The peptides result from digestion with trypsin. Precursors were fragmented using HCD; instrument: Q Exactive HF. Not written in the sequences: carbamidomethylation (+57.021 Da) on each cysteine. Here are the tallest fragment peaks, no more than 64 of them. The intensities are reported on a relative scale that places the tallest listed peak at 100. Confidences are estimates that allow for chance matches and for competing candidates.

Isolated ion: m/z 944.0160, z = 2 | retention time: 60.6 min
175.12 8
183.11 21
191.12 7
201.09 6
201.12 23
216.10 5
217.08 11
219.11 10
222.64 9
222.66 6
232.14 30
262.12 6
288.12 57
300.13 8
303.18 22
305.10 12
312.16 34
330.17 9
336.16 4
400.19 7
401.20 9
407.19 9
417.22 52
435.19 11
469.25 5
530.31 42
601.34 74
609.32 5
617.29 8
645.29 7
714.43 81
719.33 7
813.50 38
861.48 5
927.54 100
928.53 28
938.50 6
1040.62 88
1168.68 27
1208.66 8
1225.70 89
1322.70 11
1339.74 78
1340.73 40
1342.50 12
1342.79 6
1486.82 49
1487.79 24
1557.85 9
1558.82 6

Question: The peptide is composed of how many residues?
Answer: It contains 18 residues.

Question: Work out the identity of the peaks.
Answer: 175.12 is y1, 232.14 is y2, 303.18 is y3, 417.22 is y4, 530.31 is y5, 601.34 is y6, 714.43 is y7, 813.50 is y8, 927.54 is y9, 1040.62 is y10, 1168.68 is y11, 1225.70 is y12, 1339.74 is y13, 1486.82 is y14, 1557.85 is y15, 201.12 is b2, 330.17 is b3, 401.20 is b4, 719.33 is b7, 400.19 is y4-NH3, 183.11 is b2-H2O, 312.16 is b3-H2O, 645.29 is b6-NH3, 191.12 is int(AF-CO), 201.09 is int(EA), 217.08 is int(SE), 219.11 is int(AF), 262.12 is int(FN), 288.12 is int(SEA), 300.13 is int(NGQ), 435.19 is int(SEAF)

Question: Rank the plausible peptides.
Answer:
1) ISEAFNGQLNVLALNAGR, 90%

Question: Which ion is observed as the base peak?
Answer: m/z 927.54 corresponds to y9, i.e. the last 9 residues (NVLALNAGR), charge 1+.

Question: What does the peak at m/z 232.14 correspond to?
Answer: m/z 232.14 is assigned as y2, that is, the last 2 residues (GR), charge 1+.

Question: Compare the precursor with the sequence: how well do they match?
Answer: Calculation gives m/z 944.0078, hence an error of +8.7 ppm.

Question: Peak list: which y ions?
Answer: y1, y2, y3, y4, y5, y6, y7, y8, y9, y10, y11, y12, y13, y14 and y15.